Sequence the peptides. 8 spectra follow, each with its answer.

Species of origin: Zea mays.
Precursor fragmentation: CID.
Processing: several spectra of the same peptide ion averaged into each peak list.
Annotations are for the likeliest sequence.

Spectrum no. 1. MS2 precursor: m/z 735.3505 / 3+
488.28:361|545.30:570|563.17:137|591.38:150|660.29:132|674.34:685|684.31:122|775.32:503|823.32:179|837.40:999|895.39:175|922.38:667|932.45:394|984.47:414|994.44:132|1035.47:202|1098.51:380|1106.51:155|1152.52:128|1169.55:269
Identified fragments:
y4 488.28
y5 +G 545.30
y6 +E 674.34
y7 +Y 837.40
y8 +F 984.47
y9 +N 1098.51
y10 +A 1169.55
b6 660.29
b7 +D 775.32
b8 +F 922.38
b9 +L 1035.47
b10 +A 1106.51
y10-NH3 1152.52
Rank 1: IVTC(cam)GEDFLANFYEGPPFK, 99%
Cleavages seen: 10 of 18

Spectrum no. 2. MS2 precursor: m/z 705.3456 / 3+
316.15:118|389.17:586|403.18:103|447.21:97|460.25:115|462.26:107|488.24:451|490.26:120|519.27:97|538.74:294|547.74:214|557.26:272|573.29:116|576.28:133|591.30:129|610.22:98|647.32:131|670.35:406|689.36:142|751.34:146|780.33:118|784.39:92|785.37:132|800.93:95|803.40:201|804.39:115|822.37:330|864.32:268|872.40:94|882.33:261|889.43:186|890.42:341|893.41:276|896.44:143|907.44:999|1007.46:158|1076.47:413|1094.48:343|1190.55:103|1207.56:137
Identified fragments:
y5 519.27
y6 +Q 647.32
y8 +PY 907.44
b5 490.26
b6 +T 591.30
b7 +C(cam) 751.34
b8 +A 822.37
b9 +A 893.41
b10 +N 1007.46
b11 +S 1094.48
b12 +I 1207.56
y3-NH3 316.15
y4-NH3 403.18
y8-H2O 889.43
y8-NH3 890.42
b6-H2O 573.29
b11-H2O 1076.47
a5 462.26
internal PYQ 389.17
internal PYQV 488.24
Rank 1: IVGGYTC(cam)AANSIPYQVSLNS, 99%
Cleavages seen: 10 of 19

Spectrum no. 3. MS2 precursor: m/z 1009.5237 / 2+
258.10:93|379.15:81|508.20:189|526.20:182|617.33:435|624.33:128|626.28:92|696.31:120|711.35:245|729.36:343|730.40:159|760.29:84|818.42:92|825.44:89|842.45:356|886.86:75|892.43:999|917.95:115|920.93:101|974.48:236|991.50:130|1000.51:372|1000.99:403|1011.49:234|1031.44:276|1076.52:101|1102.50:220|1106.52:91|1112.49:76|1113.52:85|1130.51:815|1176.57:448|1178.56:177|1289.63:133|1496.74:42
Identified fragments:
y5 617.33
y6 +L 730.40
y8 +DE 974.48
y10 +TT 1176.57
y11 +I 1289.63
b8 729.36
b9 +I 842.45
b8-H2O 711.35
p-H2O++ 1000.51
p-NH3++ 1000.99
Rank 1: LATSLADGITTDELSLNQR, 90%
Cleavages seen: 5 of 18

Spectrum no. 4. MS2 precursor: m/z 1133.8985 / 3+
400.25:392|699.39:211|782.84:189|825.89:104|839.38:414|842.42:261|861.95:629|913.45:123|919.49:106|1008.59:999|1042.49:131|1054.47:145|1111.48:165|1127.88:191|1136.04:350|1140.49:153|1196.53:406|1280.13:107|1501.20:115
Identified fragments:
y4 400.25
y7 +GEI 699.39
y10 +PVI 1008.59
y17++ 861.95
b8 842.42
b9 +A 913.45
b10 +E 1042.49
b14++ 782.84
b15++ +L 839.38
b20++ 1111.48
b22++ +GL 1196.53
p-H2O+++ 1127.88
Rank 1: KEEGAEVVAEQAC(cam)YLPC(cam)TADGLPVIGEIPGVK, 90%
Cleavages seen: 9 of 31
Protein: D-amino-acid oxidase (DAO, C0PBF8)

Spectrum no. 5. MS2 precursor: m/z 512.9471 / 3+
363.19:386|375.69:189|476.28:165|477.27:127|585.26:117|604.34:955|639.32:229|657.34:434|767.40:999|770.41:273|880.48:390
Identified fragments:
y3 +TSR 363.19
y4 +I 476.28
y5 +Q 604.34
y6 +Y 767.40
y7 +L 880.48
b6 657.34
b7 +L 770.41
y6-NH3++ 375.69
b6-H2O 639.32
Rank 1: LDLSEVLYQITSR, 90%
Cleavages seen: 5 of 12

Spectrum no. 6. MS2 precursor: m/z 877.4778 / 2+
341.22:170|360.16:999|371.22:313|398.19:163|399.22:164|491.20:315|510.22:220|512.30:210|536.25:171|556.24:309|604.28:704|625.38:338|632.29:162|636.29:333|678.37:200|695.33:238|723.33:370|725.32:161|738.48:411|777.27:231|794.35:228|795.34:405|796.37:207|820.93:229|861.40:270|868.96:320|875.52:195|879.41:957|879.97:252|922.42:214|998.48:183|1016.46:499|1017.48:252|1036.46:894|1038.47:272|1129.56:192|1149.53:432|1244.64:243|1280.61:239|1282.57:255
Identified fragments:
y6 695.33
y8 +PS 879.41
y9 +H 1016.46
y10 +L 1129.56
y12++ +IL 678.37
y15++ +EGV 820.93
b4 399.22
b5 +I 512.30
b6 +L 625.38
b7 +L 738.48
b8 +H 875.52
y8-H2O 861.40
y9-H2O 998.48
a4 371.22
p-NH3++ 868.96
y9 13C 1017.48
Rank 1: IEGVILLHPSFSGEQK, 90%
Cleavages seen: 7 of 15

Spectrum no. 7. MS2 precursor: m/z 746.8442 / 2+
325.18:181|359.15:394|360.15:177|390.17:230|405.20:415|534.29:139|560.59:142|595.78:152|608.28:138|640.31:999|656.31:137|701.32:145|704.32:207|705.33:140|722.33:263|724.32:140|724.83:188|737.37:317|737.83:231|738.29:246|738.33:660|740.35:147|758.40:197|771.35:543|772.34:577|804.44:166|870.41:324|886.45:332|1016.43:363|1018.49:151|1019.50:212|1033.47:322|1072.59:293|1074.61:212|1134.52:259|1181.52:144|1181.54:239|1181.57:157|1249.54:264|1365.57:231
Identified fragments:
y5 608.28
y6 +Y 771.35
y7 +V 870.41
y8 +Y 1033.47
y9 +T 1134.52
y10 +N(deam) 1249.54
b3 +KDN(deam) 359.15
b6 +TYV 722.33
b8 +YM 1016.43
b6-H2O 704.32
p-H2O++ 737.83
p-NH3++ 738.33
b3 13C 360.15
Rank 1: KDN(deam)TYVYMC(cam)GLK, 99%
Cleavages seen: 7 of 11

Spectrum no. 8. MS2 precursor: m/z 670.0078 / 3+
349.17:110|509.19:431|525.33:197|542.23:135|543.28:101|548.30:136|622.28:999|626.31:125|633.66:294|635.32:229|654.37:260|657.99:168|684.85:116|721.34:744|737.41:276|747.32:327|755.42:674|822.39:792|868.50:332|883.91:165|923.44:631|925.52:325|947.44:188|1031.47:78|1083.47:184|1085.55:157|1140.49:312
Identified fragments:
y3 +SDK 349.17
y4 +C(cam) 509.19
y5 +I 622.28
y6 +V 721.34
y7 +T 822.39
y8 +T 923.44
y9 +C(cam) 1083.47
y9++ 542.23
y10 +G 1140.49
y16++ 883.91
b5 525.33
b6 +E 654.37
b7 +T 755.42
b8 +L 868.50
b9 +G 925.52
b10 +C(cam) 1085.55
b10++ 543.28
b7-H2O 737.41
b12-H2O++ 635.32
b13-H2O++ 684.85
Rank 1: KLPSVETLGC(cam)TTVIC(cam)SDK, 99%
Cleavages seen: 12 of 17